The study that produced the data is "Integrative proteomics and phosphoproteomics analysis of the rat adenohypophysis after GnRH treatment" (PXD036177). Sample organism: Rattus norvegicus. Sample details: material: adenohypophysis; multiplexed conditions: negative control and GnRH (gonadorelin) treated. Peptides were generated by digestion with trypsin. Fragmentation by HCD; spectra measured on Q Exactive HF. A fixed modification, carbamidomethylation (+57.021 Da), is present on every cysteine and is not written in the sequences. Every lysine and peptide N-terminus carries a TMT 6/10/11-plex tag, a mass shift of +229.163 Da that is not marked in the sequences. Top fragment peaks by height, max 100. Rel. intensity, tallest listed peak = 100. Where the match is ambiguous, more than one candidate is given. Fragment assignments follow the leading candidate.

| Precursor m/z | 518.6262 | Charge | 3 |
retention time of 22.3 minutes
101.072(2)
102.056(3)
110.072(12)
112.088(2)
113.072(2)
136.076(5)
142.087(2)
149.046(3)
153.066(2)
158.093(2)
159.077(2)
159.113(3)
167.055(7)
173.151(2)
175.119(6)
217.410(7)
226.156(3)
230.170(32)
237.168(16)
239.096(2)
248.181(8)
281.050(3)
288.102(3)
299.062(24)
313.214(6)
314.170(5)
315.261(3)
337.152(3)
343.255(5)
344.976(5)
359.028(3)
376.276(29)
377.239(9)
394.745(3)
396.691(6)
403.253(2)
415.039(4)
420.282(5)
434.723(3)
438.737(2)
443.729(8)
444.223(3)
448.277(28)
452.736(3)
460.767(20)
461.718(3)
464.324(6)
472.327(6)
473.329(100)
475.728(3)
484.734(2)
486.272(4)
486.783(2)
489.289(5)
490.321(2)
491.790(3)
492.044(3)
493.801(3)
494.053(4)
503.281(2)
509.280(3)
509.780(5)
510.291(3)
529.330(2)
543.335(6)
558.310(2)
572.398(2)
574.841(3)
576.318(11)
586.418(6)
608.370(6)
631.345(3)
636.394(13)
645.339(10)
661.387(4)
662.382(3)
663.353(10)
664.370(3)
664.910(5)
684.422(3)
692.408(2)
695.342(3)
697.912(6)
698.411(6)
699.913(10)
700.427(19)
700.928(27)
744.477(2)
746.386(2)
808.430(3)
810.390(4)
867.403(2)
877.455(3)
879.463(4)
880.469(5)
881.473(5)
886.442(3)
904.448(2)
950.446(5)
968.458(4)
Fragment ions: 376.276 y1 | 473.329 y2 | 237.168 y2++ | 586.418 y3 | 744.477 y5 | 489.289 b3 | 576.318 b4 | 663.353 b5 | 810.390 b6 | 867.403 b7 | 968.458 b8 | 558.310 b4-H2O | 645.339 b5-H2O | 746.386 b6-CH4SO | 950.446 b8-H2O | 230.170 cleaved tag
Peptide matches: {"ASTSSM(+15.99)GTLPK": 0.99}
Mods: oxidation on M6
Elemental formula: C60[13C]8H118N14[15N]2O22S
Error: +2.0 ppm
Share of listed intensity explained: 35%
Backbone bonds with an ion: 8 of 10
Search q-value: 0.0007
From protein: Hydroxymethylglutaryl-CoA lyase, mitochondrial (Hmgcl, P97519)
Observed mass: 1552.857 Da
Specificity: one end was not made by the enzyme